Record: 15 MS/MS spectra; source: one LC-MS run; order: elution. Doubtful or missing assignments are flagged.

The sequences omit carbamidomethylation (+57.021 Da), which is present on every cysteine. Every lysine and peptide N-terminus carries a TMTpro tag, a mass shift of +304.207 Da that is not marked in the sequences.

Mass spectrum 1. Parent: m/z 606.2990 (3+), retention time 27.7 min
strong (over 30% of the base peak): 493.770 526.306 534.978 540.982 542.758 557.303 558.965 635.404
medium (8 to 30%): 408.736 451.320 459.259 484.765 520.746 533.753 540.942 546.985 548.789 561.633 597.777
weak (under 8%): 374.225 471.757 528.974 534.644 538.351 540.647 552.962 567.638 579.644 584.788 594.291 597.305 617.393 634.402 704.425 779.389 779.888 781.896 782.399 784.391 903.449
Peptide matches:
- ARSQS[Phospho]TS[Phospho]PSK (0.95)
PTMs: phosphorylation on S5 and phosphorylation on S7 | Source protein: Splicing factor, suppressor of white-apricot homolog (Sfswap, Q3USH5)
Fragment matches:
b4++ 374.23
b5-H3PO4++ 408.74
y1+ 451.32
b6-H3PO4++ 459.26
y2+ 538.35
b7-H3PO4++ 542.76
y3-H2O+ 617.39
y3+ 635.40
y4-H3PO4+ 704.43
y4-H2O+ 784.39
y5+ 903.45

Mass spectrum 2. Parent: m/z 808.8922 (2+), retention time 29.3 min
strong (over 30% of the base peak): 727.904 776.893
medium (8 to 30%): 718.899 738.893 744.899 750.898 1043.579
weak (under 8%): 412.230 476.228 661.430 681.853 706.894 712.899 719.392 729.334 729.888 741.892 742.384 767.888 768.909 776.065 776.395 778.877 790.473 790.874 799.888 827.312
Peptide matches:
- SLREPSS[Phospho]PM[Oxidation]GR (0.80)
- SLREPS[Phospho]SPM[Oxidation]GR (0.05)
Too few site-determining ions to place the modification firmly.
Source protein: DENN domain-containing protein 4B (Dennd4b, Q3U1Y4)
Fragment matches, taking the likeliest candidate:
y4-CH4SO+ 412.23
y4+ 476.23
b3+ 661.43
y7-H3PO4+ 729.33
parent-CH4SO++ 776.89
b4+ 790.47
parent-H2O++ 799.89
y7+ 827.31
b7-H3PO4+ 1043.58

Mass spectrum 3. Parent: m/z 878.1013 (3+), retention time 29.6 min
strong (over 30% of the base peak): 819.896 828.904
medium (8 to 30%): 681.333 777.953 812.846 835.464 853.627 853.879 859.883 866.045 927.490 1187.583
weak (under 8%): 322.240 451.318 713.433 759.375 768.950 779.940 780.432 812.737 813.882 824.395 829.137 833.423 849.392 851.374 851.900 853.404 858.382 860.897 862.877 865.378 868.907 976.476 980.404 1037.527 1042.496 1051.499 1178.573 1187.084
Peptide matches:
- SSSDS[Phospho]DDEERKQEK (0.90)
PTMs: phosphorylation on S5 | Source protein: Pre-mRNA-splicing factor SLU7 (Slu7, Q8BHJ9)
Fragment matches:
y1+ 451.32
b4+ 681.33
y6++ 713.43
y7-H2O++ 768.95
y7++ 777.95
y8++ 835.46
b6-H3PO4+ 865.38
y10-H3PO4++ 927.49
y10++ 976.48
b7-H3PO4+ 980.40
b13-H3PO4++ 1042.50

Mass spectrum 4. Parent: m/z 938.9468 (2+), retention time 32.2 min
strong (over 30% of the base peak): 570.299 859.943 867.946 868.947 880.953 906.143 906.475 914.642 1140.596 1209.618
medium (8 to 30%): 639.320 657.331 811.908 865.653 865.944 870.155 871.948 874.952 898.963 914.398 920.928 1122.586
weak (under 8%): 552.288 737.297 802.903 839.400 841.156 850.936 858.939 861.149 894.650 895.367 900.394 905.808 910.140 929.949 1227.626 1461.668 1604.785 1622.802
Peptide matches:
- TSSGFRAES[Phospho]PGPGSR (0.75)
- TSSGFRAESPGPGS[Phospho]R (0.10)
Too few site-determining ions to place the modification firmly.
Source protein: E3 ubiquitin-protein ligase MYCBP2 (Mycbp2, Q7TPH6)
Fragment matches, taking the likeliest candidate:
y6-H2O+ 552.29
y6+ 570.30
y7-H3PO4+ 639.32
y7+ 737.30
b14-H3PO4++ 802.90
y9-H3PO4+ 839.40
parent-H2O++ 929.95
b8-H2O+ 1122.59
b8+ 1140.60
b9-H3PO4+ 1209.62
b11+ 1461.67
b14-H3PO4+ 1604.79

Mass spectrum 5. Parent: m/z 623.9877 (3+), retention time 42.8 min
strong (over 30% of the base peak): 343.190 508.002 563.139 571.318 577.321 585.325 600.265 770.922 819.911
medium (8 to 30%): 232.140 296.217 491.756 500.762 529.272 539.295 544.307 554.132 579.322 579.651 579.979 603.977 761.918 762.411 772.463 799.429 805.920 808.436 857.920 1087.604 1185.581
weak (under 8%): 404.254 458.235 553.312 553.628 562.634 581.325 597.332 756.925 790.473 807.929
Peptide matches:
- RLSES[Phospho]LDRAPEGR (0.95)
- RLS[Phospho]ESLDRAPEGR (0.05)
Too few site-determining ions to place the modification firmly.
PTMs: phosphorylation on S5 | Source protein: Mucosa-associated lymphoid tissue lymphoma translocation protein 1 homolog (Malt1, Q2TBA3)
Fragment matches, taking the likeliest candidate:
y2+ 232.14
y6++ 343.19
y4+ 458.24
y9-H3PO4++ 491.76
y5+ 529.27
b7-H3PO4++ 544.31
b11-H3PO4++ 770.92
b4-H2O+ 772.46
b4+ 790.47
b12-H3PO4++ 799.43
b11++ 819.91
b7-H3PO4+ 1087.60
b7+ 1185.58

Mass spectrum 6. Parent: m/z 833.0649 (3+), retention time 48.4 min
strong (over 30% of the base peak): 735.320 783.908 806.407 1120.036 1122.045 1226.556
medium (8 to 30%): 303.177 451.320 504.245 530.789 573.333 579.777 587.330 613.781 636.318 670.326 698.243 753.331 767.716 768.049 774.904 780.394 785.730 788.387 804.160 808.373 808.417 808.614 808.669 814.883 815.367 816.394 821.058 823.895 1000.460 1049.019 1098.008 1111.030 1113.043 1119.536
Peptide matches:
- S[Phospho]TRSVENLPECGITHEQR (0.40)
- STRS[Phospho]VENLPECGITHEQR (0.30)
- ST[Phospho]RSVENLPECGITHEQR (0.20)
Too few site-determining ions to place the modification firmly.
Source protein: Phosphatidylinositol 4-kinase beta (Pi4kb, Q8BKC8)
Fragment matches, taking the likeliest candidate:
y2+ 303.18
b7-H3PO4++ 530.79
b7++ 579.78
b8-H3PO4++ 587.33
y10++ 613.78
b8++ 636.32
y5+ 670.33
b11-H3PO4++ 780.39
b4+ 816.39
y8+ 1000.46
b16-H3PO4++ 1049.02
b16++ 1098.01
b17-H3PO4++ 1113.04
y10+ 1226.56

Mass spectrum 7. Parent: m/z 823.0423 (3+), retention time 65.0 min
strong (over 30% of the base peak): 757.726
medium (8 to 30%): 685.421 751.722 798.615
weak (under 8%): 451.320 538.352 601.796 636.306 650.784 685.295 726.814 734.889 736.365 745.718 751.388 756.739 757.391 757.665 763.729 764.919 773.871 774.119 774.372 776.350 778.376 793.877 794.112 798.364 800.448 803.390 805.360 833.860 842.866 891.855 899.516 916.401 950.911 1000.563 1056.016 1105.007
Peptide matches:
- GNGS[Phospho]GGSRENS[Phospho]TVDFSK (0.50)
- GNGSGGS[Phospho]RENS[Phospho]TVDFSK (0.50)
Too few site-determining ions to place the modification firmly.
Source protein: Sodium bicarbonate cotransporter 3 (Slc4a7, Q8BTY2)
Fragment matches, taking the likeliest candidate:
y1+ 451.32
y2+ 538.35
b10-H3PO4++ 601.80
b10++ 650.78
b11-H3PO4++ 685.30
y3+ 685.42
y10-H3PO4++ 734.89
y4+ 800.45
b7-H3PO4+ 803.39
b14-H3PO4++ 842.87
b14++ 891.86
y5+ 899.52
b15-H3PO4++ 916.40
y6+ 1000.56

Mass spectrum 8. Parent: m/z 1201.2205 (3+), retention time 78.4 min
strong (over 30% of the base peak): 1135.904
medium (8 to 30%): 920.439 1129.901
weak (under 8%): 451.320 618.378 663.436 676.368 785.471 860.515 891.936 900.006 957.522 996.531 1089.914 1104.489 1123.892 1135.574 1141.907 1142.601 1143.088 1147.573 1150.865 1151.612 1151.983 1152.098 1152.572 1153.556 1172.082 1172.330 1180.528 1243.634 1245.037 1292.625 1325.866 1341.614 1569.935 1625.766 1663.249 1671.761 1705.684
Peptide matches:
- QNGSNDS[Phospho]DRYS[Phospho]DNDEDSKIELK (0.80)
- QNGSNDS[Phospho]DRY[Phospho]SDNDEDSKIELK (0.05)
Too few site-determining ions to place the modification firmly.
Source protein: Lamina-associated polypeptide 2, isoforms beta/delta/epsilon/gamma (Tmpo, Q61029)
Fragment matches, taking the likeliest candidate:
y1+ 451.32
y6++ 663.44
y8++ 785.47
y10++ 900.01
b6+ 920.44
y11++ 957.52
b16-H3PO4++ 1089.91
b8-H3PO4+ 1104.49
b16-H2O++ 1129.90
y14-H3PO4++ 1151.61
y16-H3PO4++ 1292.63
y6+ 1325.87
y16++ 1341.61
y8+ 1569.94
b12-H3PO4+ 1705.68

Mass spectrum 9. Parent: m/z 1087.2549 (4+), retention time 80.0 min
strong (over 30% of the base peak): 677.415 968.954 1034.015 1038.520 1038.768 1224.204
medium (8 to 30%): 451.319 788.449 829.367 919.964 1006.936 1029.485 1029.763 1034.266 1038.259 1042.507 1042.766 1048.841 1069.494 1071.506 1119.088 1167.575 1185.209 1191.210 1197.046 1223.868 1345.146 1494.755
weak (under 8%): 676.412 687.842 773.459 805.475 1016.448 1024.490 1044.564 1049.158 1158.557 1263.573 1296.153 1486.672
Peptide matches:
- VRSGS[Phospho]GM[Oxidation]SVISSSSVDQRLPEEPSS[Phospho]EDEQQPEK (0.20)
- VRS[Phospho]GSGM[Oxidation]SVISSSSVDQRLPEEPSS[Phospho]EDEQQPEK (0.15)
- VRSGS[Phospho]GM[Oxidation]SVISSSSVDQRLPEEPS[Phospho]SEDEQQPEK (0.15)
- VRSGSGM[Oxidation]S[Phospho]VISSSSVDQRLPEEPSS[Phospho]EDEQQPEK (0.15)
Too few site-determining ions to place the modification firmly.
Fragment matches, taking the likeliest candidate:
y1+ 451.32
y3+ 677.42
b10++ 687.84
b5-H3PO4+ 773.46
y4-NH3+ 788.45
y4+ 805.48
y11++ 829.37
b16-H3PO4++ 919.96
b16++ 968.95
y14++ 1006.94
y6-H2O+ 1044.56
b19++ 1167.58
y17-NH3++ 1197.05
b30+++ 1223.87
b30+++ isotope 1224.20
b22-H3PO4++ 1296.15
b22++ 1345.15
y23++ 1486.67

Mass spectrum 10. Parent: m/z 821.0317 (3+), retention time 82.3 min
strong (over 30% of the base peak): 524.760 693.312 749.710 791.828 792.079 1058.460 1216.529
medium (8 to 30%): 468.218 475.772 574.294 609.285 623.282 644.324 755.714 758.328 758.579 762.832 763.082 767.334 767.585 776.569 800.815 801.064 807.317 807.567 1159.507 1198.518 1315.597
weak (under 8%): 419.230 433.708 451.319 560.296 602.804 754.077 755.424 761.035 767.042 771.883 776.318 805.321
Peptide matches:
- T[Phospho]TAAHS[Phospho]LVGTPYYM[Oxidation]SPER (0.65)
- TT[Phospho]AAHS[Phospho]LVGTPYYM[Oxidation]SPER (0.25)
Too few site-determining ions to place the modification firmly.
Fragment matches, taking the likeliest candidate:
b5++ 433.71
b6-H3PO4++ 468.22
b7-H3PO4++ 524.76
b8-H3PO4++ 574.29
b9-H3PO4++ 602.80
b8++ 623.28
b10-H2O++ 693.31
y8+ 1058.46
y9+ 1159.51
y10-H2O+ 1198.52
y10+ 1216.53
y11+ 1315.60

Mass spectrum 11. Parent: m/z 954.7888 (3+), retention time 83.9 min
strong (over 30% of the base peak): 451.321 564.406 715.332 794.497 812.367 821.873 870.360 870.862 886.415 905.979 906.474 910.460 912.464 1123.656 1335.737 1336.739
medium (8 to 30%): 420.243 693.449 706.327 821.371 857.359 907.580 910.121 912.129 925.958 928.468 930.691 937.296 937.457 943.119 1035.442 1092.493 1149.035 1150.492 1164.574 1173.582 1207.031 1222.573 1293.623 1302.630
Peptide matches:
- DTYSDRSGSSS[Phospho]PDSEITELK (0.70)
- DTYSDRSGSS[Phospho]SPDSEITELK (0.10)
- DTYSDRSGS[Phospho]SSPDSEITELK (0.05)
- DTYSDRS[Phospho]GSSSPDSEITELK (0.05)
Too few site-determining ions to place the modification firmly.
Source protein: CTP synthase 1 (Ctps1, P70698)
Fragment matches, taking the likeliest candidate:
b1+ 420.24
y1+ 451.32
y2+ 564.41
y3+ 693.45
b11-H3PO4++ 715.33
y4+ 794.50
b13-H3PO4++ 821.37
b13-H3PO4++ isotope 821.87
b13++ 870.36
b13++ isotope 870.86
b5+ 886.42
y5+ 907.58
y7+ 1123.66
y9+ 1335.74
y9+ isotope 1336.74

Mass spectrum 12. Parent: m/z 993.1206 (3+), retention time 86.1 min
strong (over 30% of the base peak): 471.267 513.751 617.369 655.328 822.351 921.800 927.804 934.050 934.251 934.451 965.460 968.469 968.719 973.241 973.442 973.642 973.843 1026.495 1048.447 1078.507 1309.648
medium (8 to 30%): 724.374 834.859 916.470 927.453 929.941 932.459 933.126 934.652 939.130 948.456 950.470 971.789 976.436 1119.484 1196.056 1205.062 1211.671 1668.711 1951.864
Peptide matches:
- SRS[Phospho]PVDSPVPASM[Oxidation]FAPEPSS[Phospho]PGAAR (0.70)
- S[Phospho]RSPVDSPVPASM[Oxidation]FAPEPSS[Phospho]PGAAR (0.15)
Too few site-determining ions to place the modification firmly.
Source protein: GTP-binding protein 1 (Gtpbp1, O08582)
Fragment matches, taking the likeliest candidate:
y5+ 471.27
b6++ 513.75
b3-H3PO4+ 617.37
b9++ 655.33
y8-H3PO4+ 724.37
y8+ 822.35
y16++ 834.86
b15-H3PO4++ 916.47
y19-H3PO4++ 927.45
b14++ 929.94
y10-H3PO4+ 950.47
b15++ 965.46
parent-CH4SO+++ 971.79
y19++ 976.44
b6+ 1026.50
y10+ 1048.45
b17++ 1078.51
y11+ 1119.48
b20-H3PO4++ 1205.06
b9-H3PO4+ 1211.67
b9+ 1309.65
y16+ 1668.71
y19+ 1951.86

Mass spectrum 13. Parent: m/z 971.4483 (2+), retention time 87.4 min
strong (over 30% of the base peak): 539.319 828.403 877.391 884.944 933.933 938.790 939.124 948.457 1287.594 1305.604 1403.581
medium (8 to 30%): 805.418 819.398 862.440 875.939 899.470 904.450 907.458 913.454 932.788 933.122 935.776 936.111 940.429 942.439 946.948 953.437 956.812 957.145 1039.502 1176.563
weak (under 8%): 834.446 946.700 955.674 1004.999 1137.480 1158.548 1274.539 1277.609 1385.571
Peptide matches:
- QFS[Phospho]TSSDHEPPGVLG (0.45)
- QFSTS[Phospho]SDHEPPGVLG (0.20)
- QFST[Phospho]SSDHEPPGVLG (0.10)
- QFSTSS[Phospho]DHEPPGVLG (0.10)
Too few site-determining ions to place the modification firmly.
Source protein: TBC1 domain family member 9B (Tbc1d9b, Q5SVR0)
Fragment matches, taking the likeliest candidate:
y6+ 539.32
y8+ 805.42
b13-H3PO4++ 828.40
b13++ 877.39
b14-H3PO4++ 884.94
b14++ 933.93
b7-H3PO4+ 1039.50
b7+ 1137.48
b8-H3PO4+ 1176.56
b8+ 1274.54
b9-H3PO4+ 1305.60
b9-H2O+ 1385.57
b9+ 1403.58

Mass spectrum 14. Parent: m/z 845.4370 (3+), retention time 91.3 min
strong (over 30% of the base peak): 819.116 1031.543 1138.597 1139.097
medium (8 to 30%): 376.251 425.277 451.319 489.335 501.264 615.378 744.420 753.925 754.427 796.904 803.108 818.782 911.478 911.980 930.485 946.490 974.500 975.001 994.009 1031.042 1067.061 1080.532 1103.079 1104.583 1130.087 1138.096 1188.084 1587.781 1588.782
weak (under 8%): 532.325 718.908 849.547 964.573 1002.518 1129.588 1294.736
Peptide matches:
- ALGS[Phospho]EGEAAATEVDLERK (0.99)
PTMs: phosphorylation on S4 | Source protein: STE20-like serine/threonine-protein kinase (Slk, O54988)
Fragment matches:
b1+ 376.25
y4++ 425.28
y1+ 451.32
b2+ 489.34
y6++ 532.33
b4-H3PO4+ 615.38
b5-H3PO4+ 744.42
y11++ 753.93
y11++ isotope 754.43
y4+ 849.55
y14++ 911.48
y14++ isotope 911.98
b7-H3PO4+ 930.49
y5+ 964.57
y16-H3PO4++ 974.50
y16-H3PO4++ isotope 975.00
y17-H3PO4++ 1031.04
b14-H3PO4+ 1587.78
b14-H3PO4+ isotope 1588.78

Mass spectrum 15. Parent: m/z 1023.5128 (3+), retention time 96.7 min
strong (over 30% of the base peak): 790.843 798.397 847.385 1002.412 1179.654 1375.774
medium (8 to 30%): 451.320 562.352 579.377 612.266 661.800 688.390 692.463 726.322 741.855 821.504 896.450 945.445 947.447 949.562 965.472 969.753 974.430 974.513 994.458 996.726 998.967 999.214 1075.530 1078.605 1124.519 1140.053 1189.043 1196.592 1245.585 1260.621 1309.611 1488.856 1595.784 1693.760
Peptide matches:
- S[Phospho]ERSSYEVEELPVTEQELQK (0.45)
- SERSS[Phospho]YEVEELPVTEQELQK (0.30)
- SERS[Phospho]SYEVEELPVTEQELQK (0.25)
Too few site-determining ions to place the modification firmly.
Source protein: Vacuolar protein sorting 13D (Vps13d, B1ART2)
Fragment matches, taking the likeliest candidate:
y1+ 451.32
y2-NH3+ 562.35
y2+ 579.38
b7++ 612.27
b8++ 661.80
y9++ 688.39
y3+ 692.46
b9++ 726.32
b10-H3PO4++ 741.86
b10++ 790.84
b11-H3PO4++ 798.40
y4+ 821.50
b11++ 847.39
b13-H3PO4++ 896.45
b13++ 945.45
y5+ 949.56
b16-H3PO4++ 1075.53
y6+ 1078.61
b16++ 1124.52
b17-H3PO4++ 1140.05
y7+ 1179.65
b17++ 1189.04
b18-H3PO4++ 1196.59
b18++ 1245.59
b19-H3PO4++ 1260.62
b19++ 1309.61
y9+ 1375.77
y10+ 1488.86
b11-H3PO4+ 1595.78
b11+ 1693.76

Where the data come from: Taxonomy: Mus musculus. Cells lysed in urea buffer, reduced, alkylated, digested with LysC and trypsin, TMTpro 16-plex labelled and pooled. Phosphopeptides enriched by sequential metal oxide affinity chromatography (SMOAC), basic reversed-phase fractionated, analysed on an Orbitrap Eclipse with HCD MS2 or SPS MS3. The sample: material: bone marrow-derived macrophages. Enzyme used for proteolysis: trypsin. Instrument used: Orbitrap Eclipse. Fragmentation used: CID.